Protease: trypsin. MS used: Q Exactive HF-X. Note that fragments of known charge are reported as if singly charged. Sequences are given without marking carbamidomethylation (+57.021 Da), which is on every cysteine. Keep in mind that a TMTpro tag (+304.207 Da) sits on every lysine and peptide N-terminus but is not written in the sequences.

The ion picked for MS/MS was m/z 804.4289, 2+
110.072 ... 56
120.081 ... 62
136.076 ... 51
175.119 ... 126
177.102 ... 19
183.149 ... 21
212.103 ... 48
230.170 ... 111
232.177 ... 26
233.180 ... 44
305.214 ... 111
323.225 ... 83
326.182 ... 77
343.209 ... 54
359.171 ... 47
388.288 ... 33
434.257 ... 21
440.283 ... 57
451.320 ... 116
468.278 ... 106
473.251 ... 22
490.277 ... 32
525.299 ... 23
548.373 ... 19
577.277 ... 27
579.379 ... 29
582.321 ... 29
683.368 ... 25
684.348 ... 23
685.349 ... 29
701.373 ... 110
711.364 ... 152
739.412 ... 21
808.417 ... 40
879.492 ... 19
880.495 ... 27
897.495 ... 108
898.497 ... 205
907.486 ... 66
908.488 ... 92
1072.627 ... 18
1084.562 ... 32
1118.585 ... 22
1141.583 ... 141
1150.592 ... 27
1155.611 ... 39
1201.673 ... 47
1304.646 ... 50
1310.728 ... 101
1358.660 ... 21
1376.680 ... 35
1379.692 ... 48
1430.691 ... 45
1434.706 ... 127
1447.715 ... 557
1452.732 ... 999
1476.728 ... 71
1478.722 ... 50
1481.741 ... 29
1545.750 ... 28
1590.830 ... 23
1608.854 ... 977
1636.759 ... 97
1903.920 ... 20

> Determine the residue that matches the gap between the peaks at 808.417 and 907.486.
The interval measures 99.069 and matches valine (V), residue mass 99.068.

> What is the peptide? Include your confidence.
1) YGGEPVPNFPAR - 99%

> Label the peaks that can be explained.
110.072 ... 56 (none)
120.081 ... 62 (imm. F)
136.076 ... 51 (imm. Y)
175.119 ... 126 (y1)
177.102 ... 19 (none)
183.149 ... 21 (none)
212.103 ... 48 (none)
230.170 ... 111 (none)
232.177 ... 26 (none)
233.180 ... 44 (none)
305.214 ... 111 (tag ion)
323.225 ... 83 (none)
326.182 ... 77 (y3-NH3)
343.209 ... 54 (y3)
359.171 ... 47 (none)
388.288 ... 33 (none)
434.257 ... 21 (none)
440.283 ... 57 (a1)
451.320 ... 116 (none)
468.278 ... 106 (b1)
473.251 ... 22 (y4-NH3)
490.277 ... 32 (y4)
525.299 ... 23 (b2)
548.373 ... 19 (none)
577.277 ... 27 (none)
579.379 ... 29 (none)
582.321 ... 29 (b3)
683.368 ... 25 (a4)
684.348 ... 23 (y6-NH3)
685.349 ... 29 (none)
701.373 ... 110 (y6)
711.364 ... 152 (b4)
739.412 ... 21 (none)
808.417 ... 40 (b5)
879.492 ... 19 (a6)
880.495 ... 27 (none)
897.495 ... 108 (y8)
898.497 ... 205 (none)
907.486 ... 66 (b6)
908.488 ... 92 (none)
1072.627 ... 18 (none)
1084.562 ... 32 (none)
1118.585 ... 22 (b8)
1141.583 ... 141 (none)
1150.592 ... 27 (none)
1155.611 ... 39 (none)
1201.673 ... 47 (none)
1304.646 ... 50 (none)
1310.728 ... 101 (none)
1358.660 ... 21 (none)
1376.680 ... 35 (none)
1379.692 ... 48 (none)
1430.691 ... 45 (none)
1434.706 ... 127 (none)
1447.715 ... 557 (none)
1452.732 ... 999 (none)
1476.728 ... 71 (none)
1478.722 ... 50 (none)
1481.741 ... 29 (none)
1545.750 ... 28 (none)
1590.830 ... 23 (none)
1608.854 ... 977 (none)
1636.759 ... 97 (none)
1903.920 ... 20 (none)

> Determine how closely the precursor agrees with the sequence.
With a calculated m/z of 804.4287, the error comes to +0.3 ppm.

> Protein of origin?
Filamin-B isoform X1 (FLNB, A0A9F2NB81), residues 1208 to 1219.